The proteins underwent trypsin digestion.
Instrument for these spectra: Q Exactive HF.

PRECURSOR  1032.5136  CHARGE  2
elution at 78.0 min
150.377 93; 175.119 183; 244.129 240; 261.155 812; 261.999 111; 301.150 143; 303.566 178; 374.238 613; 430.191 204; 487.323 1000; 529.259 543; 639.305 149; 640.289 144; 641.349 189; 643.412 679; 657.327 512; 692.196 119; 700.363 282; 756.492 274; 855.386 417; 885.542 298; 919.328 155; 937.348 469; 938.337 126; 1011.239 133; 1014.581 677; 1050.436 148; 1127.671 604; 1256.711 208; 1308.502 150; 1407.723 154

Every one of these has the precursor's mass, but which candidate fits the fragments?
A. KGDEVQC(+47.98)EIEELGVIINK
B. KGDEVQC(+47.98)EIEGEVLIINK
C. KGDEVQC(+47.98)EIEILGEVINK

Selected: A, KGDEVQC(+47.98)EIEELGVIINK.

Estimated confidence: 0.90
Peak assignments: 244.129 y2-NH3 | 261.155 y2 | 301.150 b3 | 374.238 y3 | 430.191 b4 | 487.323 y4 | 529.259 b5 | 639.305 b6-H2O | 640.289 b6-NH3 | 643.412 y6 | 657.327 b6 | 756.492 y7 | 885.542 y8 | 937.348 b8 | 1014.581 y9 | 1050.436 b9 | 1127.671 y10 | 1256.711 y11 | 1308.502 b11 | 1407.723 y12